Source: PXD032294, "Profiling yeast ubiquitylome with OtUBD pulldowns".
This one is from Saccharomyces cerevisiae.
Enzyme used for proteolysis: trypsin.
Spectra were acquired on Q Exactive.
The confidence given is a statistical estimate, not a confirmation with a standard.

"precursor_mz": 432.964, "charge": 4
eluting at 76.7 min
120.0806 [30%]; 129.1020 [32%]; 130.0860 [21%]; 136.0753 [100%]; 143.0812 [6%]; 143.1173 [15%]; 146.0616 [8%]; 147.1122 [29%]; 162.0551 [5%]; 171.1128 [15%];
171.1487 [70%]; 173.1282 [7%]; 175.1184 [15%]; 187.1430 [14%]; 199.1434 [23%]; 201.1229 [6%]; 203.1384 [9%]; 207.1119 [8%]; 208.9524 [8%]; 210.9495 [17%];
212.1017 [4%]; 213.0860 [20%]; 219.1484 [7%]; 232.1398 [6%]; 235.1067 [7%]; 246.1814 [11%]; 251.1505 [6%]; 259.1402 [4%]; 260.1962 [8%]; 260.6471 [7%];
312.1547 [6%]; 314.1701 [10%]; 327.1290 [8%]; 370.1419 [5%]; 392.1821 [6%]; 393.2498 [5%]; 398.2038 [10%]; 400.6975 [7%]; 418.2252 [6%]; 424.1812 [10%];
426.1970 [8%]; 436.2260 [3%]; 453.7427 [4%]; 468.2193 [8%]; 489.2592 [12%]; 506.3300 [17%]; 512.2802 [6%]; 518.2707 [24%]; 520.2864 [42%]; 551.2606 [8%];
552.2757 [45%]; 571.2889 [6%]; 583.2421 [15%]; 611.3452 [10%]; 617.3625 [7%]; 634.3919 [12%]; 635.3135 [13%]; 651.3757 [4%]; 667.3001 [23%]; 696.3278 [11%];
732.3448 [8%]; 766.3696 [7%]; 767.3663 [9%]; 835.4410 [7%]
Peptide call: GGPDVYYAASHVEHVK - 99%
Calculated monoisotopic mass: 1727.8267 Da | Explained intensity: 30% | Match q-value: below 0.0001 | Organism: Saccharomyces cerevisiae | Residues whose order the peaks leave open: G1-P3, S10-H11, E13-H14
Ion assignments:
* 129.1020 = y1-H2O
* 130.0860 = y1-NH3
* 136.0753 = Imm-Y
* 147.1122 = y1
* 212.1017 = b3
* 246.1814 = y2
* 312.1547 = int PDV
* 327.1290 = b4
* 398.2038 = a5
* 418.2252 = y7^2+
* 426.1970 = b5
* 453.7427 = y8^2+
* 489.2592 = y9^2+
* 512.2802 = y4
* 611.3452 = y5
* 835.4410 = y7